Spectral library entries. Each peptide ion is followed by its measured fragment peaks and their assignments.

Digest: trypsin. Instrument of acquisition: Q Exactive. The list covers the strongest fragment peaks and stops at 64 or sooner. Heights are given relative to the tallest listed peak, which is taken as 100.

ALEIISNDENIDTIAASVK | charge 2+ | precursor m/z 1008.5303
- 102.05 : 8 = imm. E
- 112.04 : 5
- 129.10 : 3 = y1-H2O
- 130.09 : 3 = y1-NH3
- 136.08 : 3
- 147.11 : 4 = y1
- 157.13 : 47 = a2
- 177.10 : 2
- 185.13 : 95 = b2
- 197.13 : 8 = int. TI-H2O
- 199.18 : 3 = int. II-CO
- 200.14 : 2
- 215.14 : 15 = int. TI
- 218.60 : 2
- 227.18 : 2 = int. II
- 243.13 : 18 = int. LE
- 246.18 : 4 = y2
- 286.18 : 2 = a3
- 314.17 : 100 = b3
- 321.13 : 2
- 333.21 : 10 = y3
- 356.22 : 7 = int. LEI
- 359.12 : 4 = int. NDE
- 379.72 : 2
- 382.23 : 5
- 383.19 : 3
- 399.26 : 12 = a4
- 401.20 : 3 = int. DTIA
- 404.25 : 5 = y4
- 427.25 : 27 = b4
- 471.24 : 2
- 473.16 : 2 = int. NDEN
- 475.29 : 27 = y5
- 541.50 : 2
- 587.24 : 2
- 588.37 : 6 = y6
- 645.29 : 3
- 673.28 : 3
- 689.42 : 4 = y7
- 753.28 : 2
- 804.44 : 14 = y8
- 1031.57 : 7 = y10
- 1161.60 : 3
- 1458.68 : 6
- 1476.72 : 20 = y14
- 1478.68 : 4
- 1589.78 : 4
- 2074.97 : 4
Confidence in the match: 99%